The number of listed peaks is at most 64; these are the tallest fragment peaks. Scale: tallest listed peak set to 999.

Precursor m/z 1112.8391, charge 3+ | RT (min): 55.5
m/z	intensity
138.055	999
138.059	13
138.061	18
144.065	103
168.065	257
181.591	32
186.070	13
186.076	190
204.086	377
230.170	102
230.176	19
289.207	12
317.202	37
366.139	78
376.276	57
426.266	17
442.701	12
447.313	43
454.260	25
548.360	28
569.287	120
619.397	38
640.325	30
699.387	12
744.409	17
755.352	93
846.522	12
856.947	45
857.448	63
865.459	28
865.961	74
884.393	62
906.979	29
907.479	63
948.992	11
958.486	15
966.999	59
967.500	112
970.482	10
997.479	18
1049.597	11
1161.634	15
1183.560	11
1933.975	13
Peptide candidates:
#1 [+229.1629]-SHDADELNATAK[+229.1629], glycosylated (about 1607 Da of glycan, composition uncertain) (confidence 90%)
Peak assignments: 138.055: HexNAc fragment oxonium; 204.086: HexNAc oxonium; 168.065: HexNAc-2H2O oxonium; 186.076: HexNAc-H2O oxonium; 569.287: b3; 967.500: Y1++ isotope; 144.065: HexNAc fragment oxonium; 230.170: intact tag; 755.352: b5; 366.139: HexHexNAc oxonium; 884.393: b6; 966.999: Y1++; 376.276: y1; 447.313: y2; 619.397: y4; 317.202: b1; 640.325: b4; 548.360: y3; 865.459: Y0++; 454.260: b2; 997.479: b7; 426.266: a2; 1161.634: y9; 442.701: b6++; 846.522: y6; 289.207: a1

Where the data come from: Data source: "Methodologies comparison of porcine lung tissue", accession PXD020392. The sample derives from Sus scrofa domesticus. Sample details: material: lung tissue; tmt mix: control and hydrogen sulfide inhalation lung samples; fraction: fraction 4. Peptides were generated by digestion with trypsin. Measured on Orbitrap Fusion Lumos (HCD).